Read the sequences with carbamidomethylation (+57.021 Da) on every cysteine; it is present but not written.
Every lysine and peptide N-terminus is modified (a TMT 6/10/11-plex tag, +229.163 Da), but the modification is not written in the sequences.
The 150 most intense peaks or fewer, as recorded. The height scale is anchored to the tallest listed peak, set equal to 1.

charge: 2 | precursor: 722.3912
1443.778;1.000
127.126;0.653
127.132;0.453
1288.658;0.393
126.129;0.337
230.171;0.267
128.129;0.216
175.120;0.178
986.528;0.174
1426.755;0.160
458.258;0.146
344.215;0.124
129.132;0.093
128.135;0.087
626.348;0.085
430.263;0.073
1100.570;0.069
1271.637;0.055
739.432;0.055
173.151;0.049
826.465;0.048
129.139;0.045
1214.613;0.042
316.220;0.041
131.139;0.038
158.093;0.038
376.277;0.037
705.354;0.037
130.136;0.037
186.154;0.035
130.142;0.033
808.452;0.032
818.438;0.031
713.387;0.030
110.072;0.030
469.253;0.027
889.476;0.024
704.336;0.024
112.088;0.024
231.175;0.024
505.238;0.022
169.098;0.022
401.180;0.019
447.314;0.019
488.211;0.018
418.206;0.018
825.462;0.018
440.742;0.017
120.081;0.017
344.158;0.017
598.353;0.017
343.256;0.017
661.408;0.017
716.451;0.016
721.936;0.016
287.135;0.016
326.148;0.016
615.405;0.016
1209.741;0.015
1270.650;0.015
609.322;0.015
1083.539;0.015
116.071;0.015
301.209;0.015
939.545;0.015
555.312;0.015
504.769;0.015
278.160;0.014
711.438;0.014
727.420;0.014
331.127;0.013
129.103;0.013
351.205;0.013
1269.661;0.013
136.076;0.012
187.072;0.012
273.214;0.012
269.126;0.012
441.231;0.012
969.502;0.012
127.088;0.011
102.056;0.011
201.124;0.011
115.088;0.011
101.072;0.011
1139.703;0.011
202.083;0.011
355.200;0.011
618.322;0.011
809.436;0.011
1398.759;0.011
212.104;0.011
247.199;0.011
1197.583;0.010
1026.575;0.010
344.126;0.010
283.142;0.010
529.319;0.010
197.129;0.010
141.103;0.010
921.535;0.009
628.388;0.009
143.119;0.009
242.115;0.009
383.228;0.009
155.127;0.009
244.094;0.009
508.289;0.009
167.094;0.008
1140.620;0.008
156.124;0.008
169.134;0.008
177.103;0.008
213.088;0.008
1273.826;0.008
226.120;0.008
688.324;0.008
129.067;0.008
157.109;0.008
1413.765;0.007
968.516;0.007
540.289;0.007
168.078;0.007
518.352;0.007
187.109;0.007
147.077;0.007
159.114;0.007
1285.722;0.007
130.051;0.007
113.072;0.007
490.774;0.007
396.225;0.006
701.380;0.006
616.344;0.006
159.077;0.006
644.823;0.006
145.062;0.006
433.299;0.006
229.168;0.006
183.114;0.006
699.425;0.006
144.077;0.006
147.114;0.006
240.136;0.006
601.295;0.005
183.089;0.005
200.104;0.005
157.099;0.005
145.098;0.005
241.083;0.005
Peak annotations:
* 175.120 = y1
* 418.206 = y4
* 505.238 = y5
* 618.322 = y6
* 705.354 = y7
* 818.438 = y8
* 889.476 = y9
* 986.528 = y10
* 1100.570 = y11
* 344.215 = b1
* 458.258 = b2
* 555.312 = b3
* 626.348 = b4
* 739.432 = b5
* 826.465 = b6
* 939.545 = b7
* 1026.575 = b8
* 1140.620 = b10
* 1269.661 = b11
* 157.109 = y1-H2O
* 158.093 = y1-NH3
* 287.135 = y2-NH3
* 344.158 = y3-NH3
* 401.180 = y4-NH3
* 488.211 = y5-NH3
* 601.295 = y6-NH3
* 688.324 = y7-NH3
* 968.516 = y10-H2O
* 969.502 = y10-NH3
* 1083.539 = y11-NH3
* 441.231 = b2-NH3
* 609.322 = b4-NH3
* 808.452 = b6-H2O
* 809.436 = b6-NH3
* 921.535 = b7-H2O
* 316.220 = a1
* 430.263 = a2
* 598.353 = a4
* 711.438 = a5
* 713.387 = parent-H2O++
* 1443.778 = parent
* 202.083 = internal-SGG
* 244.094 = internal-GGE
* 283.142 = internal-NPA
* 331.127 = internal-SGGE
* 396.225 = internal-NPAL
* 102.056 = immonium E
* 112.088 = immonium R-NH3
* 230.171 = whole tag
* 126.129 = reporter
* 127.126 = reporter
* 127.132 = reporter
* 128.129 = reporter
* 128.135 = reporter
* 129.132 = reporter
* 129.139 = reporter
* 130.136 = reporter
* 130.142 = reporter
* 131.139 = reporter
* 231.175 = whole tag isotope
Ranked matches:
1. NNPALSLSGGER (prob. 0.99)
Calculated mass: 1442.7680 Da
Mass error: -0.1 ppm
Cleavages seen: 10 of 11
Observed mass: 1442.768 Da
Residues whose order the peaks leave open: none

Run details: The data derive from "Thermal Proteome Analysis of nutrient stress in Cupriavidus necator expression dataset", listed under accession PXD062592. Origin (species): Cupriavidus necator H16. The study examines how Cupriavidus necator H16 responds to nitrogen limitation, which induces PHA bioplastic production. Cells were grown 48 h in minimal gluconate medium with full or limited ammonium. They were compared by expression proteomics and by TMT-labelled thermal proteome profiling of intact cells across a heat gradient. Experimental condition: strain: H16; material: cells. Digestion: trypsin. MS used: Q Exactive. Peaks come from MaxQuant's processed lists, in which most multiply charged fragments are given as 1+.